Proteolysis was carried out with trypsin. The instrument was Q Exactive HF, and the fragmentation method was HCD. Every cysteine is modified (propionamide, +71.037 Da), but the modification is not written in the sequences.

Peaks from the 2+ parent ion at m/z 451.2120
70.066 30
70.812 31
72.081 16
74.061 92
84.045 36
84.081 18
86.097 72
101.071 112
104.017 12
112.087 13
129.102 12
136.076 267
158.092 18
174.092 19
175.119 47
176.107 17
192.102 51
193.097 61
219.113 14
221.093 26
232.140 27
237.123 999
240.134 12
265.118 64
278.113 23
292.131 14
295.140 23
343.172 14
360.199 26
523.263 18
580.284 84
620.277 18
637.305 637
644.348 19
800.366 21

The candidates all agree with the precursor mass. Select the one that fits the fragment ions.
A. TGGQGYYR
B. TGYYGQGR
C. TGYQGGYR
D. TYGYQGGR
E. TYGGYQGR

Choice E, TYGGYQGR.

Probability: 99%
Peak annotations: y_1 175.12, y_2 232.14, y_3 360.20, y_4 523.26, y_5 580.28, y_6 637.31, y_7 800.37, b_2 265.12, y_1-NH3 158.09, y_3-NH3 343.17, y_6-NH3 620.28, a_1 74.06, a_2 237.12, internal YG-CO 193.10, internal YG 221.09, internal YGG 278.11, internal YQ 292.13, immonium Q-NH3 84.05, immonium Q 101.07, immonium R-NH3 112.09, immonium Y 136.08